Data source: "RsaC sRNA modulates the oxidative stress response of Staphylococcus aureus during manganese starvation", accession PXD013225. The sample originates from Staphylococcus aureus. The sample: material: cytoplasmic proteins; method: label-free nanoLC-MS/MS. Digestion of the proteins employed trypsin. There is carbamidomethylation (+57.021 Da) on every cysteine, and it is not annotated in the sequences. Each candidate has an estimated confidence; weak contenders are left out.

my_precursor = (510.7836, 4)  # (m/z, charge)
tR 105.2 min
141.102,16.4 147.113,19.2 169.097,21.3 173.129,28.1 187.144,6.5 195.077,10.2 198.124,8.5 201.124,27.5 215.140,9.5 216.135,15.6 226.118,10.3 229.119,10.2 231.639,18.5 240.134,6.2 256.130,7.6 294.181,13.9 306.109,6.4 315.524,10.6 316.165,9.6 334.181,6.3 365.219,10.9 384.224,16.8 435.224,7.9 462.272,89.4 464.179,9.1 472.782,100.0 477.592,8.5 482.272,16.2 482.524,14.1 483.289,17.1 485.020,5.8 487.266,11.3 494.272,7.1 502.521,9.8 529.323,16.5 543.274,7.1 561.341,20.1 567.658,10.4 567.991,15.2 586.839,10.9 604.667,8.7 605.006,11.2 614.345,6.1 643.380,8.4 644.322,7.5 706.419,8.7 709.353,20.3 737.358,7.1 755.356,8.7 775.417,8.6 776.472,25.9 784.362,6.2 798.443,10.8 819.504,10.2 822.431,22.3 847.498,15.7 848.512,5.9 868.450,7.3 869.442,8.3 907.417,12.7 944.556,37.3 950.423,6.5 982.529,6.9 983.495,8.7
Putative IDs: {"NPQTGKEIDIPASKVPAFK": "very high"}
Formula: C92H150N24O28 | Monoisotopic mass: 2039.1051 Da | Explained intensity: 67% | Cleavages seen: 13 of 18 | Taxon: Staphylococcus aureus | Neutral mass: 2039.105 Da
Fragment annotation: 141.10 internal PA-CO, 147.11 y1, 169.10 internal PA, 195.08 b2-NH3, 198.12 internal PQ-CO, 201.12 internal ID-CO, 216.14 internal SK, 226.12 internal PQ, 229.12 internal ID, 231.64 y4(2+), 256.13 internal PAS, 294.18 y2, 315.52 y9(3+), 316.17 internal PAF, 365.22 y3, 384.22 internal PASK, 462.27 y4, 472.78 y9(2+), 482.27 y18(4+), 482.52 y18(4+) isotope, 483.29 internal PASKV, 529.32 y10(2+), 561.34 y5, 567.66 y16(3+), 567.99 y16(3+) isotope, 586.84 y11(2+), 643.38 y12(2+), 737.36 b7-H2O, 776.47 y7, 847.50 y8, 868.45 b8, 944.56 y9